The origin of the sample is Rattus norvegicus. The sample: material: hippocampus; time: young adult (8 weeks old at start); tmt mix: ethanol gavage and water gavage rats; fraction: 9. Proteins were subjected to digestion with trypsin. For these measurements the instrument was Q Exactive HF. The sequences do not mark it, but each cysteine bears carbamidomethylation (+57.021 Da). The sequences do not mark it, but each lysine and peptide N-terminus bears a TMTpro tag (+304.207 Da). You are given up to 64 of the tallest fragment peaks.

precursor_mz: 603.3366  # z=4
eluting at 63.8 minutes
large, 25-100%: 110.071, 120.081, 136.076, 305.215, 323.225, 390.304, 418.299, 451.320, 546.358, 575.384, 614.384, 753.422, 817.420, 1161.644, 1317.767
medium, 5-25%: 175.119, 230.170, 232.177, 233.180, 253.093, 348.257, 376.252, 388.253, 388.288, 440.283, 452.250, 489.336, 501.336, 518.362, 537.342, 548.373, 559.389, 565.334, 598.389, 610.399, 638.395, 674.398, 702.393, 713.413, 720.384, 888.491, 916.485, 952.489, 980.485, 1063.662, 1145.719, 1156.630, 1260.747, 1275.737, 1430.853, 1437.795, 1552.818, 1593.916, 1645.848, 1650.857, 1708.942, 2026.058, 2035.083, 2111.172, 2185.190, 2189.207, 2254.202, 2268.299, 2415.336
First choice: M[+15.9949]LHDYIGDKDFK, probability 0.99
Formula: C91[13C]21H175N19[15N]6O30S
Matched intensity: 49%
Backbone bonds with an ion: 11 of 11
Protein match: Aminopeptidase (Npepps, F1M9V7)
Protein positions: 448-459
Species: Rattus norvegicus
Observed mass: 2409.317 Da
Fragment ions:
110.071,immonium H
120.081,immonium F
136.076,immonium Y
305.215,whole tag
451.320,y1
452.250,b1
501.336,b2-CH4SO
537.342,a2
565.334,b2
598.389,y2
638.395,b3-CH4SO
674.398,a3
702.393,b3
713.413,y3
720.384,internal GDKD
753.422,b4-CH4SO
817.420,b4
916.485,b5-CH4SO
952.489,a5
980.485,b5
1145.719,y4
1260.747,y5
1317.767,y6
1430.853,y7
1593.916,y8
1708.942,y9